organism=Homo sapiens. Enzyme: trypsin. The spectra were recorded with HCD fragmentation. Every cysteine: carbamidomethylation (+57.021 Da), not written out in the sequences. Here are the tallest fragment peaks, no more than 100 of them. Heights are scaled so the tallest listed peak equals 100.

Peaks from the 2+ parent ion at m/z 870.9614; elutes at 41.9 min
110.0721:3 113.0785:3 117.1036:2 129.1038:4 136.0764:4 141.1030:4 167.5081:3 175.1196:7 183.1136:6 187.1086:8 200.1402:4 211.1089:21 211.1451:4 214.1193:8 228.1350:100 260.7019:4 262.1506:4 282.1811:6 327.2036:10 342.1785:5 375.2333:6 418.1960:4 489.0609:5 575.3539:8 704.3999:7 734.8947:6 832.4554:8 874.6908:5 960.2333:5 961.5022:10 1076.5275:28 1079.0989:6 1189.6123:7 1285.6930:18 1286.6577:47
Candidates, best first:
  INVQPLN[+0.9840]EQESLLSR	99%
Modifications: deamidation on N7; Molecular formula: C74H125N21O27; Calculated monoisotopic mass: 1739.9054 Da; Share of listed intensity explained: 75%; Protein match: Tubby-related protein 2 (TULP2, O00295); Taxon: Homo sapiens; Residues whose order the peaks leave open: I1-N2, S11-L12
Ions assigned: 175.1196 (y1 +R), 262.1506 (y2 +S), 375.2333 (y3 +L), 575.3539 (y5 +SL), 704.3999 (y6 +E), 832.4554 (y7 +Q), 961.5022 (y8 +E), 1076.5275 (y9 +N[+0.9840]), 1189.6123 (y10 +L), 1286.6577 (y11 +P), 228.1350 (b2 +IN), 327.2036 (b3 +V), 211.1089 (b2-NH3), 200.1402 (a2), 211.1451 (int PL), 214.1193 (int NV), 342.1785 (int NVQ)